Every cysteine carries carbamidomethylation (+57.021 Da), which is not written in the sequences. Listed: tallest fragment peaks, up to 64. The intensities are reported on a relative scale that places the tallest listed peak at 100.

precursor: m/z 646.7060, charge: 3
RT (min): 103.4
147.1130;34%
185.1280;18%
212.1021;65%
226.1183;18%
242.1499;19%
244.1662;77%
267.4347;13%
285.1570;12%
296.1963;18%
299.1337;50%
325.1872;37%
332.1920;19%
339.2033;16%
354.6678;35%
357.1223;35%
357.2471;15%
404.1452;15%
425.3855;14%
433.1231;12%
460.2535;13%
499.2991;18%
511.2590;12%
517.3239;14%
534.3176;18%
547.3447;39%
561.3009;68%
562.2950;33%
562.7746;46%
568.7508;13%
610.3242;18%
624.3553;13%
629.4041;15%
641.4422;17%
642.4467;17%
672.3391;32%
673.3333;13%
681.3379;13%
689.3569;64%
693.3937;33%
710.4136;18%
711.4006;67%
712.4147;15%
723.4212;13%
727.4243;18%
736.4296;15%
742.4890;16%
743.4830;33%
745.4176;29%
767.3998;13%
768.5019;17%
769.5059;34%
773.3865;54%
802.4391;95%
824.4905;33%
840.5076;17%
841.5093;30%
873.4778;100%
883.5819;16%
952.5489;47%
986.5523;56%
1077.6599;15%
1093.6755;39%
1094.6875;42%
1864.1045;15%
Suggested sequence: GPALSTALLQLALQTQGQK, probability 99%
Modifications: none | Share of listed intensity explained: 37% | Cleavages seen: 12 of 18 | Source protein: Ribonucleoprotein PTB-binding 1 (RAVER1, Q8IY67) | Residues: 373-391 | Taxon: Homo sapiens | Observed mass: 1937.096 Da | Stretches of unproven order: G1-A3, S5-L8, G17-Q18
Fragment matches: {"147.1130": "y(1)", "226.1183": "b(3)", "332.1920": "y(3)", "339.2033": "b(4)", "460.2535": "y(4)", "561.3009": "y(5)", "672.3391": "y(6)-NH3", "689.3569": "y(6)", "693.3937": "b(8)-H2O", "711.4006": "b(8)", "802.4391": "y(7)", "824.4905": "b(9)", "873.4778": "y(8)", "952.5489": "b(10)", "986.5523": "y(9)"}

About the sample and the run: The material is from Homo sapiens. The sample: strain: NB4; material: cells; medium: RPMI-1640; method: label-free nanoLC-MS/MS, Q Exactive, Top10 HCD. Fragmentation technique: HCD.